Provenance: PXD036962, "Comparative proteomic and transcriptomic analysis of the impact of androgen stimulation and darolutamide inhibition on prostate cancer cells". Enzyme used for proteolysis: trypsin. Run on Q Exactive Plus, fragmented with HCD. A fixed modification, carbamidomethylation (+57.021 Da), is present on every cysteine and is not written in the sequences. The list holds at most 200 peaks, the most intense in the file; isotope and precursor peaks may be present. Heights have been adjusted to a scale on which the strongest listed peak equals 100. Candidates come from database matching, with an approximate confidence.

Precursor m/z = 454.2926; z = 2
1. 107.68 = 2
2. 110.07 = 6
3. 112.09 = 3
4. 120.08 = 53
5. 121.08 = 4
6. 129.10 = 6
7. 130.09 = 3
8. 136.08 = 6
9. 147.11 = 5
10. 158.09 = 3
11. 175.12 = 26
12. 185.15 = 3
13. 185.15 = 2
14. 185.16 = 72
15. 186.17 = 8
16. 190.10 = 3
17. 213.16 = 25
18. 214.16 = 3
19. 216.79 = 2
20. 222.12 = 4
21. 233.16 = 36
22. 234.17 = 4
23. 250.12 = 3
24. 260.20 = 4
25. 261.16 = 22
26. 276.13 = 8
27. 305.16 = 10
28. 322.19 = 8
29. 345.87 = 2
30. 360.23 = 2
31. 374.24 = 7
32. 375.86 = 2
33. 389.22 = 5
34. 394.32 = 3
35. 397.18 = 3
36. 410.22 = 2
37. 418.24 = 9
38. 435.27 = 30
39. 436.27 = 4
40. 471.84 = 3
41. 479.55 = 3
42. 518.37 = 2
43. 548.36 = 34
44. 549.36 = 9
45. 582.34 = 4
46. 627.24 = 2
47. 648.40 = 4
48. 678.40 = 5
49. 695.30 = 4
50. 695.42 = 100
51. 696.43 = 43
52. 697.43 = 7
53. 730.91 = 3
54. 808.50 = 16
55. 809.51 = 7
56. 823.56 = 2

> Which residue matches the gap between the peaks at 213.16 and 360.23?
Taking the difference yields 147.07, in agreement with phenylalanine (F), residue mass 147.07.

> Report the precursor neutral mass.
With 1.00728 as the proton mass, (m/z − 1.00728) × 2 = 906.571 Da.

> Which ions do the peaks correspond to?
175.12 y1 +R, 322.19 y2 +F, 435.27 y3 +L, 548.36 y4 +I, 695.42 y5 +F, 808.50 y6 +L, 213.16 b2 +VL, 360.23 b3 +F, 158.09 y1-NH3, 305.16 y2-NH3, 418.24 y3-NH3, 678.40 y5-NH3, 185.16 a2, 233.16 internal-LF-CO, 261.16 internal-LF, 374.24 internal-LFI, 112.09 imm(R-NH3), 120.08 imm(F), 121.08 imm(F)+i, 186.17 a2+i, 214.16 b2+i, 234.17 internal-LF-CO+i, 436.27 y3+i, 549.36 y4+i, 696.43 y5+i, 697.43 y5+2i, 809.51 y6+i

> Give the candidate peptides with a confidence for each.
VLFILFR
Estimated probability: 0.99

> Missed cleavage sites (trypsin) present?
None present.

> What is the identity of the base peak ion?
The ion y5 gives the peak at m/z 695.42; it corresponds to the last 5 residues (FILFR), charge 1+.